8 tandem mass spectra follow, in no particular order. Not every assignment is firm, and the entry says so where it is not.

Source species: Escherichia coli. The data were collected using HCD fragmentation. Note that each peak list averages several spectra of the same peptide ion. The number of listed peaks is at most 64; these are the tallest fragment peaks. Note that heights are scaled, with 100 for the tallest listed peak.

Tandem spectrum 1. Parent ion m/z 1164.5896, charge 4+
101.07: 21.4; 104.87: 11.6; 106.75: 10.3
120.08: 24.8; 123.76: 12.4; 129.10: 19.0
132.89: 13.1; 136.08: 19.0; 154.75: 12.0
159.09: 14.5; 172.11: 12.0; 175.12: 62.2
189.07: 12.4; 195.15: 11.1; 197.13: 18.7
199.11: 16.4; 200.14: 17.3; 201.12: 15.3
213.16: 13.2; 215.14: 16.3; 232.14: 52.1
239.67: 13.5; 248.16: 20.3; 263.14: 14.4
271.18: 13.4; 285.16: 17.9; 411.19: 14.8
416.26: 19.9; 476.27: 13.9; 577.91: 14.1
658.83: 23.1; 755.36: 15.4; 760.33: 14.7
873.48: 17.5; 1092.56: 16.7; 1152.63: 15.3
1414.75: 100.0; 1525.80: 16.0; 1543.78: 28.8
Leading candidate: VAVVTGC[Carbamidomethyl]DTGLGQGMALGLAQAGC[Carbamidomethyl]DIVGIN[Deamidated]IVEPTETIEQVTALGR, 60%
Fragment annotation: immonium Q 101.07, y1 175.12, y2 232.14, y4 416.26, y8 873.48, y13 1414.75, y14-H2O 1525.80, y14 1543.78

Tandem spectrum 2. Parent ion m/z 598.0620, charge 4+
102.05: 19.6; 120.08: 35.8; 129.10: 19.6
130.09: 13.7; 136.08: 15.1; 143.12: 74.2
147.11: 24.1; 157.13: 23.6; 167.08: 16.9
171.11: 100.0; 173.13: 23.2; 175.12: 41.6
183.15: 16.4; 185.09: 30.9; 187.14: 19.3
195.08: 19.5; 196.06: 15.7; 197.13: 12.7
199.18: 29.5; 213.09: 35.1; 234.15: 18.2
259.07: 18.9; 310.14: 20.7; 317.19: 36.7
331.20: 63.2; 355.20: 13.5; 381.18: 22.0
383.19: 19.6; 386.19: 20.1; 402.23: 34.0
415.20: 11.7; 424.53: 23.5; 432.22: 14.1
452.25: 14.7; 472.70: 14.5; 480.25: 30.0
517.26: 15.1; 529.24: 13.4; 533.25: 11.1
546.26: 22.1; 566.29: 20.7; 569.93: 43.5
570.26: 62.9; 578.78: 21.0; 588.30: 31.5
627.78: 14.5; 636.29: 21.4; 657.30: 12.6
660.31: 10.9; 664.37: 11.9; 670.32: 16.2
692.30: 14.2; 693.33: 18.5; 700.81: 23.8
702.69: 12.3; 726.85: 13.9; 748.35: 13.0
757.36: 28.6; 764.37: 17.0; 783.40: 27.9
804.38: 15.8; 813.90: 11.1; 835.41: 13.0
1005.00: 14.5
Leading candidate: VALPPDAVLTVTLSDASLADAPSK plus a potassium ion in place of a proton (+37.956 Da), site not determined, 99%
Fragment annotation: y1-H2O 129.10, y1-NH3 130.09, a2 143.12, y1 147.11, b2 171.11, y2 234.15, internal PPD 310.14, y3 331.20, internal PPDA 381.18, internal PDAV 383.19, y4 402.23, internal PPDAV 480.25, y5 517.26, y6 588.30, y13++ 657.30, b7 664.37, y15-H2O++ 748.35, y15++ 757.36, y16++ 813.90, y20++ 1005.00

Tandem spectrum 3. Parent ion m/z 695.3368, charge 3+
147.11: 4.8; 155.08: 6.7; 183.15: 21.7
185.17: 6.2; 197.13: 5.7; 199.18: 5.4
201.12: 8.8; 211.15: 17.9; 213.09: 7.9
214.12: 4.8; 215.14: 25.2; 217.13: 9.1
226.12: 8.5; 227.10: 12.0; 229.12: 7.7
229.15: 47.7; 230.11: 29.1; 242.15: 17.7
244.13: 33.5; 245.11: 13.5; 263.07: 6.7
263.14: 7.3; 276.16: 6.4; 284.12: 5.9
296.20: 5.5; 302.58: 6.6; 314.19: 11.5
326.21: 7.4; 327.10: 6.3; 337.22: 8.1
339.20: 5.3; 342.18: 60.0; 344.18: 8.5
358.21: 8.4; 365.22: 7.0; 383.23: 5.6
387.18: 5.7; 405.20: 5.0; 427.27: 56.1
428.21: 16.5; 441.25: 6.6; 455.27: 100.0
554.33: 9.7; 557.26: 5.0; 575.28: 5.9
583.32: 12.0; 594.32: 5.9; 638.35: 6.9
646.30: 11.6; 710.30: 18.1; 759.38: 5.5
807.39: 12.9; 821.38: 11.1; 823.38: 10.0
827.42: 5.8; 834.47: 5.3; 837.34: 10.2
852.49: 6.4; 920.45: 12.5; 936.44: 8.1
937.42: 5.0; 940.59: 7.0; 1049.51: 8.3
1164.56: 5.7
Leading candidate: VAAM[Oxidation]SVMDVVELISAM[Oxidation]EEK, 45%; VAAM[Oxidation]SVM[Oxidation]DVVELISAMEEK, 40%
Fragment annotation (top candidate): y1 147.11, b3 242.15, y2 276.16, y3-H2O 387.18, y3 405.20, b6-H2O 557.26, b6 575.28, y6-CH4SO 646.30, y6 710.30, y7-CH4SO 759.38, b8 821.38, y7 823.38, b9 920.45, y8 936.44, y10 1164.56

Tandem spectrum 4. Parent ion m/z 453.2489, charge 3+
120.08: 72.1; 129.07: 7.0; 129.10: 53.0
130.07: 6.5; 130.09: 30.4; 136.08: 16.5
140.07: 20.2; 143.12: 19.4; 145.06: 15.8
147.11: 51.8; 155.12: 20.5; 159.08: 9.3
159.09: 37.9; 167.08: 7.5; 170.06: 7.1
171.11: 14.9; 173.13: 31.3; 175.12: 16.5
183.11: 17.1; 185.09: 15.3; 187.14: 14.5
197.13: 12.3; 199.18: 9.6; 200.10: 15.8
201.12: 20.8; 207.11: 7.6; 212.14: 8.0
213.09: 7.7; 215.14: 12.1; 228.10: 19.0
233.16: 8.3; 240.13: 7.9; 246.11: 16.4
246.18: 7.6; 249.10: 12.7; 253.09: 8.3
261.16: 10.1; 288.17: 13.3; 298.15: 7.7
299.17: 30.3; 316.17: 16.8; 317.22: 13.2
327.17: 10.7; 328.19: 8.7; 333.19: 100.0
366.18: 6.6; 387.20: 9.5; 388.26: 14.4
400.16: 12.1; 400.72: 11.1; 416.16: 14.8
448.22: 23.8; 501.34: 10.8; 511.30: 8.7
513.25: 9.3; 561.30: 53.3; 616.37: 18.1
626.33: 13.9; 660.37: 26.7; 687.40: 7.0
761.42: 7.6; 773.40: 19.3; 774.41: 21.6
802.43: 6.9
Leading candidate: VAISGQDADLAGIK, 99%
Cleavages seen: 8 of 13
Fragment annotation: y1-H2O 129.10, y1-NH3 130.09, a2 143.12, y1 147.11, b2 171.11, y3 317.22, y4 388.26, y5 501.34, y6 616.37, y7 687.40, y8 802.43

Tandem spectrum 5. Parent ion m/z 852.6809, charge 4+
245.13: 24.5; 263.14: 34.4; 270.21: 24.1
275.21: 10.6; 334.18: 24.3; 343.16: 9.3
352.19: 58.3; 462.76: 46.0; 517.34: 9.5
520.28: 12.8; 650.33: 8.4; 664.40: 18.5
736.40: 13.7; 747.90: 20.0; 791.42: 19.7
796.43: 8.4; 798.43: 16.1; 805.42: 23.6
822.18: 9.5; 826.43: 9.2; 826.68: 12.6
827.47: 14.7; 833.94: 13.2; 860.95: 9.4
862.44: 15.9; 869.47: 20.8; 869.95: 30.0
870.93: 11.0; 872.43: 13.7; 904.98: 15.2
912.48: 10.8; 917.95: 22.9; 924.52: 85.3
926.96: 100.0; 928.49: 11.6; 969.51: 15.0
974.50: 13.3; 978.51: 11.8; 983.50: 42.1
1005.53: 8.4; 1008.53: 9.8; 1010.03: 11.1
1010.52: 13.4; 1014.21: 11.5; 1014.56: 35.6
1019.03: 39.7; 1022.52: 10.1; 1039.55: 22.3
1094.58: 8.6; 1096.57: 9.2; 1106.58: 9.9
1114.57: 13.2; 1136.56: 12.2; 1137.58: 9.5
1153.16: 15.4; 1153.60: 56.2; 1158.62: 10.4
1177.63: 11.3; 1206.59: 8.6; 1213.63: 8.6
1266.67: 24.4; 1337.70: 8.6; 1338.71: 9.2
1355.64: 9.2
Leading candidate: VGGVATYRNSN[Deamidated]FFGLVDGLN[Deamidated]FAVQYLGKNER, 40%; VGGVATYRN[Deamidated]SNFFGLVDGLN[Deamidated]FAVQYLGKNER, 15%
Fragment annotation (top candidate): y14-H2O++ 796.43, y14++ 805.42, b16-NH3++ 833.94, y7-NH3 862.44, y16++ 912.48, b18++ 928.49, b10 1005.53, y9 1106.58, precursor+++ 1136.56, y10 1177.63, b25-H2O++ 1337.70

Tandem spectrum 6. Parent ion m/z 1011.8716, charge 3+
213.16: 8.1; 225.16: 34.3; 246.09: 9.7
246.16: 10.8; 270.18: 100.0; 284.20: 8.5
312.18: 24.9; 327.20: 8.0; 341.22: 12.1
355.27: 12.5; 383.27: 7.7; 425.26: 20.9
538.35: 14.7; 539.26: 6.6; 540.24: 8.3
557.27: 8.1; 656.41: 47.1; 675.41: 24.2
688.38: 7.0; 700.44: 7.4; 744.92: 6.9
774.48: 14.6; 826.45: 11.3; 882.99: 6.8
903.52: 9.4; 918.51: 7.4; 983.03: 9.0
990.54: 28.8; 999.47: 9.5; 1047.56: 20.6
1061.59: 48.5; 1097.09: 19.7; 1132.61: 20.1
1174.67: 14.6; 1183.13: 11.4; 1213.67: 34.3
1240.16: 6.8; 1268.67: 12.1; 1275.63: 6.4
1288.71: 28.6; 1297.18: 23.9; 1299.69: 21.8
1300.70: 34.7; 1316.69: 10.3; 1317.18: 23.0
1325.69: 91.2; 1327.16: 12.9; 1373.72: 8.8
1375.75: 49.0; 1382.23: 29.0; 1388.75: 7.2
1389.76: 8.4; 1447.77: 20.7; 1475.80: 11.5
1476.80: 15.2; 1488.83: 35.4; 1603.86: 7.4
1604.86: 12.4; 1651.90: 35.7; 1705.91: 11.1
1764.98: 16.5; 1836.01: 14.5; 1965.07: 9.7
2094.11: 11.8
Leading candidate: VAVIGGGN[Deamidated]TAVEEALYLSNIASEVHLIHR, 99%
Cleavages seen: 22 of 28
Fragment annotation: internal VI 213.16, b3 270.18, internal AVI 284.20, y2 312.18, internal VIGG 327.20, internal AVIG 341.22, a4 355.27, b4 383.27, y3 425.26, y4 538.35, y5 675.41, y12++ 688.38, y13++ 744.92, y6 774.48, y14++ 826.45, y15++ 882.99, y7 903.52, y16++ 918.51, y17++ 983.03, y8 990.54, y18++ 1047.56, y9 1061.59, y19++ 1097.09, y20++ 1132.61, y10 1174.67, y21++ 1183.13, y11 1288.71, y25-H2O++ 1317.18, y26-H2O++ 1373.72, y12 1375.75, y13 1488.83, y14 1651.90, y15 1764.98, y16 1836.01, y17 1965.07, y18 2094.11

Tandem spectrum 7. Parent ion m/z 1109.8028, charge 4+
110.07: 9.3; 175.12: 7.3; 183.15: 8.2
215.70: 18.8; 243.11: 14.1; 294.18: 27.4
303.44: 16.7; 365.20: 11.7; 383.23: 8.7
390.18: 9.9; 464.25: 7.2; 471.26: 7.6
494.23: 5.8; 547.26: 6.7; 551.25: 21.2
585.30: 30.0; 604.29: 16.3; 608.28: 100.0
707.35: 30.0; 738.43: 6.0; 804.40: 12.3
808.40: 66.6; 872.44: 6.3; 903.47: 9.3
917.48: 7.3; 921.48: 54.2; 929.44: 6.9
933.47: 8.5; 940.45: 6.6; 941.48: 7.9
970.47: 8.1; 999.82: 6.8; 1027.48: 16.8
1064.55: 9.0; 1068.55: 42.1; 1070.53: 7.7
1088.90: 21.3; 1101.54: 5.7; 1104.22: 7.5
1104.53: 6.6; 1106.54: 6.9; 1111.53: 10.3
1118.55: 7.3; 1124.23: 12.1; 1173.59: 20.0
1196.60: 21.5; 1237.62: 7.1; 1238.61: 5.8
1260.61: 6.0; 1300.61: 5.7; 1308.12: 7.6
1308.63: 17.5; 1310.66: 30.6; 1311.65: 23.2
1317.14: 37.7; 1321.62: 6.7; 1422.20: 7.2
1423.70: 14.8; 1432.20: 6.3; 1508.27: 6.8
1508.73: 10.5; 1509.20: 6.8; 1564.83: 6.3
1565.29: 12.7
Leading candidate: VENKNPGNSSPITSESN[Deamidated]TVDGKYTLPLTAIN[Deamidated]QFLTVGGEWR, 80%; VENKNPGNSSPITSESNTVDGKYTLPLTAIN[Deamidated]Q[Deamidated]FLTVGGEWR, 10%
Fragment annotation (top candidate): y1 175.12, internal PLTA 383.23, b4 471.26, y4 547.26, b5 585.30, y5 604.29, y7 804.40, y8 917.48, b18++ 929.44, b9 940.45, b10 1027.48, y9 1064.55, b11-H2O 1106.54, b12 1237.62, b12 13C 1238.61, b25-H2O++ 1308.63, b13-NH3 1321.62, b29++ 1508.73, b30++ 1565.29

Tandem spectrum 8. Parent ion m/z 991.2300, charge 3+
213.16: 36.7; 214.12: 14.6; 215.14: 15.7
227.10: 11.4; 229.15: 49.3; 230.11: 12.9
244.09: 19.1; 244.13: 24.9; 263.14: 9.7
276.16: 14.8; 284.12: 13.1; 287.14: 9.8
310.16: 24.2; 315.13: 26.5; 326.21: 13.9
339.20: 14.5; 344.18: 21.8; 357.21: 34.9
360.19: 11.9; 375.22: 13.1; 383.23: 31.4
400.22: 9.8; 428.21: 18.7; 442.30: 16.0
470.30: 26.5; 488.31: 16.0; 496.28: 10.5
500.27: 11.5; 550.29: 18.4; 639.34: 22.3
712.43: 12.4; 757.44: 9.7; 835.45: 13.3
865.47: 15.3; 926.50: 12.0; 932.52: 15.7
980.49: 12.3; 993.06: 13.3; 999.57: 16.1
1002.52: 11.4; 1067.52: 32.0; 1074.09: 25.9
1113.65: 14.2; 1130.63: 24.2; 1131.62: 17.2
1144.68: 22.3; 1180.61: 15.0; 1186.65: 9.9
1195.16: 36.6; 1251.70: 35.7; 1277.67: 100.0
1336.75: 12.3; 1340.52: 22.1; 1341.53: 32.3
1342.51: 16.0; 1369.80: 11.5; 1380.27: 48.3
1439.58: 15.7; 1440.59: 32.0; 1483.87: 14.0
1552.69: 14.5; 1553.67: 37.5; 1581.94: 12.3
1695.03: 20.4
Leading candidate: VISGLLEIYRPLLNLPLSDFTELVEK, 99%
Cleavages seen: 17 of 25
Fragment annotation: b2 213.16, y2 276.16, b4-H2O 339.20, internal TEL 344.18, b4 357.21, y3 375.22, a5 442.30, b5 470.30, y4 488.31, y11++ 639.34, b7 712.43, y7 865.47, y8 980.49, y9 1067.52, y18++ 1074.09, y19++ 1130.63, b10 1144.68, y10 1180.61, y20-NH3++ 1186.65, y20++ 1195.16, y21++ 1251.70, y11 1277.67, y23++ 1336.75, y24++ 1380.27, b14 1581.94, b15 1695.03